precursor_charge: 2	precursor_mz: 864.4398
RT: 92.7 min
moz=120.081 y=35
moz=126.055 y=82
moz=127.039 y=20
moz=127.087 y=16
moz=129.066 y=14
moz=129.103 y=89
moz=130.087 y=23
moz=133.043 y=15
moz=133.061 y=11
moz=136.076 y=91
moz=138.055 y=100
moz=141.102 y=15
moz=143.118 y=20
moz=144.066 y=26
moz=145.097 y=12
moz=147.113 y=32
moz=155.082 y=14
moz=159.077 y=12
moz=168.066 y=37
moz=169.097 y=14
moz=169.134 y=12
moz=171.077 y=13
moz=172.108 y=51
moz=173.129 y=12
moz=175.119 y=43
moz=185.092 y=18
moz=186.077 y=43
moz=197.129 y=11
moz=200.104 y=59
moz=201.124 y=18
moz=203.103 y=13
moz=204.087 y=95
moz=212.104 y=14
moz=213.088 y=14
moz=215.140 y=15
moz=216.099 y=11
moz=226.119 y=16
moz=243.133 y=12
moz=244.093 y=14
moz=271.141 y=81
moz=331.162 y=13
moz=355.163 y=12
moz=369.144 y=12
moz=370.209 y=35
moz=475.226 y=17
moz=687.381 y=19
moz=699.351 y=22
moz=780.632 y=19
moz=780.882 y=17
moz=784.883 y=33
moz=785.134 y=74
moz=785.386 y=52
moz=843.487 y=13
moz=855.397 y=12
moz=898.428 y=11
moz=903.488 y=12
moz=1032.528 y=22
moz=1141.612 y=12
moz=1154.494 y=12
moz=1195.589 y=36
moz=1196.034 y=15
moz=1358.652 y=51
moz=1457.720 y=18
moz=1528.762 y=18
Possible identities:
1. (cam)-AAAVYYEADEELKAK (confidence 80%)
Observed mass: 1726.865 Da
What each peak is: 129.066 b1; 129.103 y1-H2O; 130.087 y1-NH3; 136.076 imm(Y); 147.113 y1; 172.108 a2; 200.104 b2; 201.124 y2-NH3; 271.141 b3; 370.209 b4; 903.488 y8; 1032.528 y9; 1195.589 y10; 1358.652 y11; 1457.720 y12; 1528.762 y13

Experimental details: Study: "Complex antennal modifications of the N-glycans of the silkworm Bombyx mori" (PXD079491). The analysed material came from Bombyx mori. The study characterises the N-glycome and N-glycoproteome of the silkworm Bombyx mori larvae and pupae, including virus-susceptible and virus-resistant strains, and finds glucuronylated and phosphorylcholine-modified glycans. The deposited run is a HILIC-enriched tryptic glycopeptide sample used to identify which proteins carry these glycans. The sample: extract: HILIC glycopeptide enrichment, trypsin in-solution digest. Cleavage enzyme: trypsin. The mass spectrometer used was Q Exactive HF, with HCD as the fragmentation method.